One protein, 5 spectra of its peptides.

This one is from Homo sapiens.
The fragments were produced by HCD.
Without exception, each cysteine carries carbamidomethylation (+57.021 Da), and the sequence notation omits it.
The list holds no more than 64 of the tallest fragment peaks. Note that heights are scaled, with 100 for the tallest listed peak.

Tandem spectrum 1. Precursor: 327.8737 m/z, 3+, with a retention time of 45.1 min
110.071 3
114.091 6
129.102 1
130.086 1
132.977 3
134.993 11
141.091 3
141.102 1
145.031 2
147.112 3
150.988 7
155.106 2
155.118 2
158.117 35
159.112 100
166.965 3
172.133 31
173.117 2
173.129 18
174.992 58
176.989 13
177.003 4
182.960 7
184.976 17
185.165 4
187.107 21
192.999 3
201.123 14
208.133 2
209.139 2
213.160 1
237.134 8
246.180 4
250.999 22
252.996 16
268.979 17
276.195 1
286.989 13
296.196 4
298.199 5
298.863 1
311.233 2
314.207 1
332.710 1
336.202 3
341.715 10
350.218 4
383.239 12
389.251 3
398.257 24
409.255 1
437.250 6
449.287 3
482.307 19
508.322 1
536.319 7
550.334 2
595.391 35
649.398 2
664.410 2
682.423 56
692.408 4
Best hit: SVLSLVHVK, probability 99%
Peaks accounted for:
- 110.071: imm. H
- 129.102: y1-H2O
- 130.086: y1-NH3
- 147.112: y1
- 159.112: a2
- 173.129: int LS-CO
- 185.165: int VL-CO
- 187.107: b2
- 201.123: int LS
- 209.139: int VH-CO
- 213.160: int VL
- 237.134: int VH
- 246.180: y2
- 296.196: int LSL-H2O
- 298.199: y5++
- 298.863: y8+++
- 314.207: int LSL
- 332.710: y6-H2O++
- 336.202: int VHV
- 341.715: y6++
- 350.218: int LVH
- 383.239: y3
- 389.251: y7-H2O++
- 398.257: y7++
- 437.250: int SLVH
- 449.287: int LVHV
- 482.307: y4
- 595.391: y5
- 664.410: y6-H2O
- 682.423: y6

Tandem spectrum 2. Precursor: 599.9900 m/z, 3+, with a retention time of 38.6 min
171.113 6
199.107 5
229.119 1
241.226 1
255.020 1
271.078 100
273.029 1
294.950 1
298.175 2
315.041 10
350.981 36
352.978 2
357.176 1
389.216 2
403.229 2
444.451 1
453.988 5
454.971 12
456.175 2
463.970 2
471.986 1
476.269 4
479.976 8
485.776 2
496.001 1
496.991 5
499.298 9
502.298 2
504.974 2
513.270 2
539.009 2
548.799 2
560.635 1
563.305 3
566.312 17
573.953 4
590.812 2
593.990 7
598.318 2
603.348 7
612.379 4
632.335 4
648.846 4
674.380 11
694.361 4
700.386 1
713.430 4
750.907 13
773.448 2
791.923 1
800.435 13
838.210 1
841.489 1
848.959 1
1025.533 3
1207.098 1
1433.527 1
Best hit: TPVLDKGQGEVATIANGK, probability 90%
Peaks accounted for:
- 171.113: a2
- 199.107: b2
- 298.175: b3
- 357.176: int GEVA
- 389.216: y4
- 502.298: y5
- 513.270: b10++
- 566.312: y17+++
- 593.990: precursor-H2O+++
- 598.318: b12++
- 603.348: y6
- 648.846: b13++
- 674.380: y7
- 694.361: y14++
- 750.907: y15++
- 773.448: y8
- 791.923: y16-NH3++
- 800.435: y16++
- 848.959: y17++
- 1025.533: b10

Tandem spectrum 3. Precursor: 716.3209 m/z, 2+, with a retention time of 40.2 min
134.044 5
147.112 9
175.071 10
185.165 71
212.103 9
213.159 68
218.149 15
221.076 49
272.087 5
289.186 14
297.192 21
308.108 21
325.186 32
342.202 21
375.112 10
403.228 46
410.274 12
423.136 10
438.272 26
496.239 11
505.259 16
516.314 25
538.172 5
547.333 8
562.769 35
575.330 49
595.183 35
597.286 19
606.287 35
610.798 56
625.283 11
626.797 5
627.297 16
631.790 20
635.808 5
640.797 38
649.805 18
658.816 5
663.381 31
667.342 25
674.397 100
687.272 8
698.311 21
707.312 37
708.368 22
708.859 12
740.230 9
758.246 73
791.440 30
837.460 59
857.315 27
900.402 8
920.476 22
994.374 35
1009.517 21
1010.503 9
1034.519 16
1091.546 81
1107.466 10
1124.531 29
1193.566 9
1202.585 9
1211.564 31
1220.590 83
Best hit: PGGIIHVYGDDSSD, probability 99%
Peaks accounted for:
- 134.044: y1
- 175.071: int SS
- 212.103: b3
- 221.076: y2
- 297.192: a4
- 308.108: y3
- 325.186: b4
- 375.112: int GDDS
- 410.274: a5
- 423.136: y4
- 438.272: b5
- 505.259: b10++
- 547.333: a6
- 562.769: b11++
- 575.330: b6
- 595.183: y6
- 597.286: b12-H2O++
- 606.287: b12++
- 640.797: b13-H2O++
- 649.805: b13++
- 674.397: b7
- 707.312: precursor-H2O++
- 740.230: y7-H2O
- 758.246: y7
- 837.460: b8
- 857.315: y8
- 994.374: y9
- 1009.517: b10
- 1107.466: y10
- 1124.531: b11
- 1193.566: b12-H2O
- 1211.564: b12

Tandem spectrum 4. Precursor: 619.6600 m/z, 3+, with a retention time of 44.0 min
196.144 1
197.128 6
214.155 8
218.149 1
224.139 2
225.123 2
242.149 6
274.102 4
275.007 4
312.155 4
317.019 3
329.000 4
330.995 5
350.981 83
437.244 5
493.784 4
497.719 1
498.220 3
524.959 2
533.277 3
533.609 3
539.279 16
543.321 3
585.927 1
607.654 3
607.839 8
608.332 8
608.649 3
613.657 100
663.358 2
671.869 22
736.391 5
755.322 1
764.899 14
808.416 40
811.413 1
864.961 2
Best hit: QLSGEQEVLRGELEAAK, probability 99%
Peaks accounted for:
- 214.155: a2
- 218.149: y2
- 224.139: b2-H2O
- 225.123: b2-NH3
- 242.149: b2
- 274.102: int SGE
- 312.155: b3-NH3
- 437.244: y8++
- 493.784: y9++
- 498.220: b5-NH3
- 539.279: y15+++
- 543.321: y10++
- 607.839: y11++
- 613.657: precursor-H2O+++
- 663.358: y12-NH3++
- 671.869: y12++
- 736.391: y13++
- 755.322: b7-NH3
- 764.899: y14++
- 808.416: y15++
- 811.413: b15-H2O++
- 864.961: y16++

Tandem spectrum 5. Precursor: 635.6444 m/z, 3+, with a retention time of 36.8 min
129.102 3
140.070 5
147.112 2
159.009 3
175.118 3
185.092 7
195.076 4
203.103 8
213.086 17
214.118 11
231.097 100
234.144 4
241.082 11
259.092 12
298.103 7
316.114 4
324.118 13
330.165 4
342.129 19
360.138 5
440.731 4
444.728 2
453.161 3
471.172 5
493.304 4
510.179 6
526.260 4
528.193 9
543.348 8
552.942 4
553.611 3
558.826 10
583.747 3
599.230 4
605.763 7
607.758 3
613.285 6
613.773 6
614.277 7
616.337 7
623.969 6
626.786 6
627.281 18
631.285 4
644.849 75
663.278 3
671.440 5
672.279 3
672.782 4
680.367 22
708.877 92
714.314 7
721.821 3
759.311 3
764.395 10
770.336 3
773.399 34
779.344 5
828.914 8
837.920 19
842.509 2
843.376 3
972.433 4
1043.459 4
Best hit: ETEEGAGDMSQVKPVLSK, probability 99%
Peaks accounted for:
- 129.102: y1-H2O
- 147.112: y1
- 203.103: a2
- 213.086: b2-H2O
- 231.097: b2
- 234.144: y2
- 241.082: int EE-H2O
- 259.092: int EE
- 298.103: int EEG-H2O
- 316.114: int EEG
- 342.129: b3-H2O
- 360.138: b3
- 471.172: b4-H2O
- 493.304: y9++
- 528.193: b5-H2O
- 543.348: y5
- 558.826: y10++
- 599.230: b6-H2O
- 616.337: y11++
- 644.849: y12++
- 671.440: y6
- 672.782: b13-H2O++
- 680.367: y13++
- 708.877: y14++
- 764.395: y15-H2O++
- 773.399: y15++
- 828.914: y16-H2O++
- 837.920: y16++

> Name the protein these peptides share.
C-Jun-amino-terminal kinase-interacting protein 3 (MAPK8IP3, Q9UPT6).

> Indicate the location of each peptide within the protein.
QLSGEQEVLRGELEAAK (450-466), TPVLDKGQGEVATIANGK (868-885), SVLSLVHVK (1001-1009), PGGIIHVYGDDSSD (1200-1213), ETEEGAGDMSQVKPVLSK (1303-1320).

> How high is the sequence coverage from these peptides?
6% coverage, from 76 of 1336 residues.